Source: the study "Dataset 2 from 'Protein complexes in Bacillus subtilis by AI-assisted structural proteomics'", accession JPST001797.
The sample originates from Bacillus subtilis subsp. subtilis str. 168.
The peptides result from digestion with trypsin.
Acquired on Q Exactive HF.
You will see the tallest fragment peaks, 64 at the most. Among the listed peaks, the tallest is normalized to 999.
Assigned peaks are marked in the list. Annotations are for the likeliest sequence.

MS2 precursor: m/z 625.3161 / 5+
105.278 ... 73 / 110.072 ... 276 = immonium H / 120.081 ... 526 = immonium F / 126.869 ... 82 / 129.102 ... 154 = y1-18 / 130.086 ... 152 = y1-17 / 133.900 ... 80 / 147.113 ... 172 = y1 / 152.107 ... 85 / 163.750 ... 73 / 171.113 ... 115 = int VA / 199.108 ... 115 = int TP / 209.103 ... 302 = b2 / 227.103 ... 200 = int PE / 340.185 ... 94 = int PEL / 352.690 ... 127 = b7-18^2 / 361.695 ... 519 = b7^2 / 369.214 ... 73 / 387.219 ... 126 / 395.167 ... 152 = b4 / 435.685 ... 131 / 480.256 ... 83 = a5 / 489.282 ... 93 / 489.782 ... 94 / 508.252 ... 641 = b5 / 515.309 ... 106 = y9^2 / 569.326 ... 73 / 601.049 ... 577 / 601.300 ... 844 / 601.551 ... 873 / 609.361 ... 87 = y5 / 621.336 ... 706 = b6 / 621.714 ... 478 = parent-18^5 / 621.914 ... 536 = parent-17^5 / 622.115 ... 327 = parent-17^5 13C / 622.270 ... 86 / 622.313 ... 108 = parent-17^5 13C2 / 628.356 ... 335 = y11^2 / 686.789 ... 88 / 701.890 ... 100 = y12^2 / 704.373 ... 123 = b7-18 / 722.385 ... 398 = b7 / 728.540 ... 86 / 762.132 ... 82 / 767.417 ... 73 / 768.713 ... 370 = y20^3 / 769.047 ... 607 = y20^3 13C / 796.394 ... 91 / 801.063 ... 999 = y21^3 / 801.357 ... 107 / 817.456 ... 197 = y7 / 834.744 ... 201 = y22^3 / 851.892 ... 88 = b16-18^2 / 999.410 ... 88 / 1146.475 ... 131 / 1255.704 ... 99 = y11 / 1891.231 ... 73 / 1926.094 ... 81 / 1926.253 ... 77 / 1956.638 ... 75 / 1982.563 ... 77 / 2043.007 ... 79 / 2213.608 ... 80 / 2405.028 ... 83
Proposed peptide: HAGELLTPPGKDEMDEFPELVAHTFTIK - strong, 90%
Mods: none
Calculated mass: 3121.5430 Da
Precursor mass error: +0.3 ppm
Backbone bonds with an ion: 12 of 27
From protein: Uncharacterized protein YqeH (yqeH, P54453)
Protein's organism: Bacillus subtilis
Order not fixed by the main ion series: H1-A2, G3-E4, P9-E16, P18-E19, L20-V21, A22-H23, T24-I27